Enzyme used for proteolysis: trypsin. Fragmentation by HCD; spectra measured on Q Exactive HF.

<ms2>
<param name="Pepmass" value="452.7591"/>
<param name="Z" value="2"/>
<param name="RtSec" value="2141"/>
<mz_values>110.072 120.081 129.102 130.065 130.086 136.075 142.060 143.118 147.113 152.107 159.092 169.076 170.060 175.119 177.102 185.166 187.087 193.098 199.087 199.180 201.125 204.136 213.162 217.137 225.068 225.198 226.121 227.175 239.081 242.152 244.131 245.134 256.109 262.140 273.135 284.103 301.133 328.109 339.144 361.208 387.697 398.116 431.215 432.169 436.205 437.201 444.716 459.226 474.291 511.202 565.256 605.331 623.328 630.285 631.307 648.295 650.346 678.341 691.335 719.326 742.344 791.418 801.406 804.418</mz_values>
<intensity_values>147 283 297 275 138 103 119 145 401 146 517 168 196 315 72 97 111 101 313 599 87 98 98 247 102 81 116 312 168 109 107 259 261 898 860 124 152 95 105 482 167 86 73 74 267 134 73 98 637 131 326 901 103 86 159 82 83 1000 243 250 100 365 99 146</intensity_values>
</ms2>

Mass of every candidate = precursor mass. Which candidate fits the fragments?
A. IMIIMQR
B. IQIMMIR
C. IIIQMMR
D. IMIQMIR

Choose C, IIIQMMR. Matched ions (b and y): 3 for A, 3 for B, 6 for C and 3 for D.

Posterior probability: 0.99
Assigned peaks:
* 175.12 = y1 +R
* 437.20 = y3 +MM
* 565.26 = y4 +Q
* 678.34 = y5 +I
* 791.42 = y6 +I
* 227.18 = b2 +II
* 199.18 = a2
Another precursor seems to contribute: NWMLVDK [z=2] - y1 147.11, y2 262.14, y3 361.21, b3 432.17, y4 474.29, y5 605.33